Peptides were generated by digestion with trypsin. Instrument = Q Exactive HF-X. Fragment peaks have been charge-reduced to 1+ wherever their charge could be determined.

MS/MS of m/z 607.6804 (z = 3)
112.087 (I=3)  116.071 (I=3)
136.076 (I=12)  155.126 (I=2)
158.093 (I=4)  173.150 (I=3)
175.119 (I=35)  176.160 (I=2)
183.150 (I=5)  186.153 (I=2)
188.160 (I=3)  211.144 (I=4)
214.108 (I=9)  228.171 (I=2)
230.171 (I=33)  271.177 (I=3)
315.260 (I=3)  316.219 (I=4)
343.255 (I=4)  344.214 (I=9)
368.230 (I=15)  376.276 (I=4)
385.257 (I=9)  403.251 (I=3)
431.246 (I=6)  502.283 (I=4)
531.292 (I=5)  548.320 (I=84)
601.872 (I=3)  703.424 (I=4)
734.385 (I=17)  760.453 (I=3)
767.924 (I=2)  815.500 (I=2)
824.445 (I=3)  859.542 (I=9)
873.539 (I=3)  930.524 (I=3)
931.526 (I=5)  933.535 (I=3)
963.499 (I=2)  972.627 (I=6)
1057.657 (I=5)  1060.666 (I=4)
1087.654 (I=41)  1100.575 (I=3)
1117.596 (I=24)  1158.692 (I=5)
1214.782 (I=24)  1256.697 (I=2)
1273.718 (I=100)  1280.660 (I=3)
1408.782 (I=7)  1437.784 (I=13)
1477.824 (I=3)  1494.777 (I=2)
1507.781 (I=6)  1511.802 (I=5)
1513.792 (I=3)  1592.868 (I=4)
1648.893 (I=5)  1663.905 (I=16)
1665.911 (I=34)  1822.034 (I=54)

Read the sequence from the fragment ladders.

The precursor sits at m/z 607.6804 with charge 3+, so the neutral mass is 1820.019 Da.

Starting from water plus a proton (19.018), the y series reads from the C-terminus:
y1 175.119: +156.101 = R
y3 385.257: +210.138 = a gap that may be L/I + P (this step gives no order)
y4 548.320: +163.063 = Y
y? 734.385: +186.065 = a gap that may be W, or A + D, or E + G (this step gives no order)
y? 1477.824: +743.439 = an unread stretch
Subtracting the last y ion from MH+: 343.20 = N with the terminal +229.16

The b ions, taken from the N-terminus, build up from a proton (1.007):
b1 344.214: +343.207 = N with the terminal +229.16
b2 431.246: +87.032 = S
b3 502.283: +71.037 = A
b4 859.542: +357.259 = K(+229.16)
b5 972.627: +113.085 = L/I
b6 1087.654: +115.027 = D
b7 1158.692: +71.038 = A
b8 1273.718: +115.026 = D

From these steps alone: [TMT6plex]-NSAK[TMT6plex]LDADY<210.138>R. L stands for leucine or isoleucine, which have the same mass.

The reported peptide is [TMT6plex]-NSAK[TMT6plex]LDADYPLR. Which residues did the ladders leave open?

PL weighs 210.137, for the gap of 210.138.
Calculated mass 1820.020 Da; observed 1820.019 Da.

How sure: 99%
Fragment matches:
112.087: R-NH3 immonium
136.076: Y immonium
158.093: y1-NH3
175.119: y1
183.150: int. PL-CO
211.144: int. PL
230.171: cleaved tag
271.177: y2-NH3
316.219: a1
344.214: b1
368.230: y3-NH3
385.257: y3
403.251: a2
431.246: b2
502.283: b3
531.292: y4-NH3
548.320: y4
734.385: y6
859.542: b4
972.627: b5
1087.654: b6
1158.692: b7
1256.697: b8-NH3
1273.718: b8
1477.824: y11